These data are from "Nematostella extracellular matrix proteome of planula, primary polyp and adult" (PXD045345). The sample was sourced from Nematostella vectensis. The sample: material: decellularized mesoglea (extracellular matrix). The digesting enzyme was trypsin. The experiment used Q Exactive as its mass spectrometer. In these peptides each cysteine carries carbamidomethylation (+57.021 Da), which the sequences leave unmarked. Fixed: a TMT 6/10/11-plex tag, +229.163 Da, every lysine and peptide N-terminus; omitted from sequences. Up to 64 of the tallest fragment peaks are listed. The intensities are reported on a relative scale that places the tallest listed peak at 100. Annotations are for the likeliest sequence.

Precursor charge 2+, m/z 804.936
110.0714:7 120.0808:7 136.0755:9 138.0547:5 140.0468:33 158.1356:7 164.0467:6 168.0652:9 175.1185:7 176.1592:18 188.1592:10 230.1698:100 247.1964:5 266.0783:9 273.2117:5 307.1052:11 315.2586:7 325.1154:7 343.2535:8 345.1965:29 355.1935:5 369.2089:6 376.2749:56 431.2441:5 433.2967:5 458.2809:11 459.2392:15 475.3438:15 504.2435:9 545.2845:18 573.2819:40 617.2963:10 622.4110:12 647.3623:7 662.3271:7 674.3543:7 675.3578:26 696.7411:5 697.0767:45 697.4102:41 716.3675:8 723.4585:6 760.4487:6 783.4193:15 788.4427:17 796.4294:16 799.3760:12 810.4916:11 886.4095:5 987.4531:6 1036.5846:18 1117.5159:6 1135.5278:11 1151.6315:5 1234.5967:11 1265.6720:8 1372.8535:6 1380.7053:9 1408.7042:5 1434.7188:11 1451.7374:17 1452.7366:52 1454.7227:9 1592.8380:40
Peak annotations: y1+ at 376.2749, y2+ at 475.3438, y3+ at 622.4110, y4+ at 723.4585, y5+ at 810.4916, y7+ at 1036.5846, b1+ at 345.1965, b2+ at 459.2392, b3+ at 573.2819, b5+ at 799.3760, b6+ at 886.4095, b7+ at 987.4531, a2+ at 431.2441, a3+ at 545.2845, imm(F) at 120.0808, whole tag at 230.1698
Possible sequences: {"DNNPESTFVK": "very high"}
Elemental formula: C65[13C]8H115N15[15N]2O23
Calculated mass: 1607.8561 Da
Share of listed intensity explained: 37%
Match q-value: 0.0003
Source protein: Cation-transporting P-type ATPase N-terminal domain-containing protein (NEMVEDRAFT_v1g166011, A7S3I0)
Protein's organism: Nematostella vectensis
Measured neutral mass: 1607.857 Da